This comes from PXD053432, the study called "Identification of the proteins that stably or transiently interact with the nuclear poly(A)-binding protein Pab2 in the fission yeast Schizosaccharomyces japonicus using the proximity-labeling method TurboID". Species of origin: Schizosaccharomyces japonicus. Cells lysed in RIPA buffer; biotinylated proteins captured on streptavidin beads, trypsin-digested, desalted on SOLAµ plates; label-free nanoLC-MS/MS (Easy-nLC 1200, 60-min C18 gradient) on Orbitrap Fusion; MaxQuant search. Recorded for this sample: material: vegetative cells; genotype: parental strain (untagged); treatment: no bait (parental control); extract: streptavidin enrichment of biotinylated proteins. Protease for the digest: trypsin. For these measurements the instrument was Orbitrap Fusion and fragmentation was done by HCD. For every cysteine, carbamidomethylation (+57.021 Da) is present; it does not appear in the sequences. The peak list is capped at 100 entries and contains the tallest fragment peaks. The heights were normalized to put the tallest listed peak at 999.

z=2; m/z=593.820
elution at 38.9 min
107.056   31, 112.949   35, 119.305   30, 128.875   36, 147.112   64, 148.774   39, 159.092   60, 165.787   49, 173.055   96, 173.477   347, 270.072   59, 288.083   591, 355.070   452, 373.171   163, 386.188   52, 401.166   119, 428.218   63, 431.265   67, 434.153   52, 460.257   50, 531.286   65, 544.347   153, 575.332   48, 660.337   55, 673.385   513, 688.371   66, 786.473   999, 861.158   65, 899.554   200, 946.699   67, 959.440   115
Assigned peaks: {"y1+": 147.112, "y4+": 431.265, "y5+": 544.347, "y6+": 673.385, "y7+": 786.473, "y8+": 899.554, "b2+": 173.055, "b3+": 288.083, "b4+": 401.166, "b3-H2O+": 270.072, "a4+": 373.171}
Best match: DGDIIEINAVK
Estimated probability: 0.99
PTMs: none; Molecular formula: C51H87N13O19; Theoretical neutral mass: 1185.6241 Da; Matched intensity: 63%; Backbone bonds with an ion: 7 of 10; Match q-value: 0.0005; Protein: dihydroxy-acid dehydratase (ilv3, B6K5X3); Measured neutral mass: 1185.625 Da; Residues the ladder does not order: D1-G2, N8-V10